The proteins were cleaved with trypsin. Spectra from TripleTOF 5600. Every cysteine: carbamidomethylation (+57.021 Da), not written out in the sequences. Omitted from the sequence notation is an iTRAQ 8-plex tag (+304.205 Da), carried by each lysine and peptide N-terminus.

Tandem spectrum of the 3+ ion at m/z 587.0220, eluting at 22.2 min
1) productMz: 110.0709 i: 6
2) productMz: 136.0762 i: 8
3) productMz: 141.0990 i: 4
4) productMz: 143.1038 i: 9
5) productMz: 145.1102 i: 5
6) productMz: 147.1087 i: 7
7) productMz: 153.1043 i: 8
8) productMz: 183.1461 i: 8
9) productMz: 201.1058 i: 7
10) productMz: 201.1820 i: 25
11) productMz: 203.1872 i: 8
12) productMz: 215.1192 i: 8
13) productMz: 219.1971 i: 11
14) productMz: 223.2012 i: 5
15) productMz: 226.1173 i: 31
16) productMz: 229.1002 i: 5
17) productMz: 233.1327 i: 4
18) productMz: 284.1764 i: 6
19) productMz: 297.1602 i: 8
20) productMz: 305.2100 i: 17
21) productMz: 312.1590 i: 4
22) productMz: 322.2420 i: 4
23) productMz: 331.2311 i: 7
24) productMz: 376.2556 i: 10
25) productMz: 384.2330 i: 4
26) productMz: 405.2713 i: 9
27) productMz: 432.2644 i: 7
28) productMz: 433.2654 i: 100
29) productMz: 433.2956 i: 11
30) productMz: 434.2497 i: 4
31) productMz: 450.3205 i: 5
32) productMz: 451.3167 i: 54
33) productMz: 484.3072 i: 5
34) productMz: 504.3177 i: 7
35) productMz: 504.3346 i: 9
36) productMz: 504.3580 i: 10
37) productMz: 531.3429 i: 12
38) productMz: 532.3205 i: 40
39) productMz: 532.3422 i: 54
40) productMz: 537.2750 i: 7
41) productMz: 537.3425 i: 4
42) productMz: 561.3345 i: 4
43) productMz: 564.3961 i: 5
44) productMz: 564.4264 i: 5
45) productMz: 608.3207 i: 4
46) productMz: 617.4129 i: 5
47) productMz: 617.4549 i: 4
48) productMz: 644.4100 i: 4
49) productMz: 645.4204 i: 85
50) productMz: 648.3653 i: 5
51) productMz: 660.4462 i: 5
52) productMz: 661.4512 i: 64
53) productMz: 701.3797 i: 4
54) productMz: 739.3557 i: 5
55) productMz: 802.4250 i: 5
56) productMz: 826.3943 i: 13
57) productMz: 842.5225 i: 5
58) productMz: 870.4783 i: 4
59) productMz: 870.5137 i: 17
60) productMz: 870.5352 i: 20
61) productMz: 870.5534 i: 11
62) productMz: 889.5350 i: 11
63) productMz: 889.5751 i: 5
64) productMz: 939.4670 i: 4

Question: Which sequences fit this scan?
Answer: QVLPQPMPIK [near certain, 99%]

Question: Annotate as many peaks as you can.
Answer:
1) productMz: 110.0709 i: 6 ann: ?
2) productMz: 136.0762 i: 8 ann: ?
3) productMz: 141.0990 i: 4 ann: ?
4) productMz: 143.1038 i: 9 ann: ?
5) productMz: 145.1102 i: 5 ann: ?
6) productMz: 147.1087 i: 7 ann: ?
7) productMz: 153.1043 i: 8 ann: ?
8) productMz: 183.1461 i: 8 ann: ?
9) productMz: 201.1058 i: 7 ann: PM-CO internal
10) productMz: 201.1820 i: 25 ann: ?
11) productMz: 203.1872 i: 8 ann: ?
12) productMz: 215.1192 i: 8 ann: ?
13) productMz: 219.1971 i: 11 ann: ?
14) productMz: 223.2012 i: 5 ann: ?
15) productMz: 226.1173 i: 31 ann: PQ internal
16) productMz: 229.1002 i: 5 ann: PM internal
17) productMz: 233.1327 i: 4 ann: ?
18) productMz: 284.1764 i: 6 ann: ?
19) productMz: 297.1602 i: 8 ann: ?
20) productMz: 305.2100 i: 17 ann: whole tag
21) productMz: 312.1590 i: 4 ann: ?
22) productMz: 322.2420 i: 4 ann: ?
23) productMz: 331.2311 i: 7 ann: y3 2+
24) productMz: 376.2556 i: 10 ann: ?
25) productMz: 384.2330 i: 4 ann: ?
26) productMz: 405.2713 i: 9 ann: a1
27) productMz: 432.2644 i: 7 ann: ?
28) productMz: 433.2654 i: 100 ann: b1
29) productMz: 433.2956 i: 11 ann: ?
30) productMz: 434.2497 i: 4 ann: ?
31) productMz: 450.3205 i: 5 ann: ?
32) productMz: 451.3167 i: 54 ann: y1
33) productMz: 484.3072 i: 5 ann: ?
34) productMz: 504.3177 i: 7 ann: ?
35) productMz: 504.3346 i: 9 ann: a2
36) productMz: 504.3580 i: 10 ann: ?
37) productMz: 531.3429 i: 12 ann: ?
38) productMz: 532.3205 i: 40 ann: ?
39) productMz: 532.3422 i: 54 ann: b2
40) productMz: 537.2750 i: 7 ann: ?
41) productMz: 537.3425 i: 4 ann: ?
42) productMz: 561.3345 i: 4 ann: ?
43) productMz: 564.3961 i: 5 ann: y2
44) productMz: 564.4264 i: 5 ann: ?
45) productMz: 608.3207 i: 4 ann: ?
46) productMz: 617.4129 i: 5 ann: ?
47) productMz: 617.4549 i: 4 ann: ?
48) productMz: 644.4100 i: 4 ann: ?
49) productMz: 645.4204 i: 85 ann: b3
50) productMz: 648.3653 i: 5 ann: ?
51) productMz: 660.4462 i: 5 ann: ?
52) productMz: 661.4512 i: 64 ann: y3
53) productMz: 701.3797 i: 4 ann: ?
54) productMz: 739.3557 i: 5 ann: ?
55) productMz: 802.4250 i: 5 ann: ?
56) productMz: 826.3943 i: 13 ann: ?
57) productMz: 842.5225 i: 5 ann: ?
58) productMz: 870.4783 i: 4 ann: ?
59) productMz: 870.5137 i: 17 ann: ?
60) productMz: 870.5352 i: 20 ann: b5
61) productMz: 870.5534 i: 11 ann: ?
62) productMz: 889.5350 i: 11 ann: y5
63) productMz: 889.5751 i: 5 ann: ?
64) productMz: 939.4670 i: 4 ann: ?

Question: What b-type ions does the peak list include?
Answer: b1, b2, b3 and b5.

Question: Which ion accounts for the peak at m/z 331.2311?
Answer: That's y3 2+ at m/z 331.2311, in other words the last 3 residues (PIK), charge 2+.

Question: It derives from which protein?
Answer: Rabphilin-3A (Rph3a, P47709), residues 161 to 170.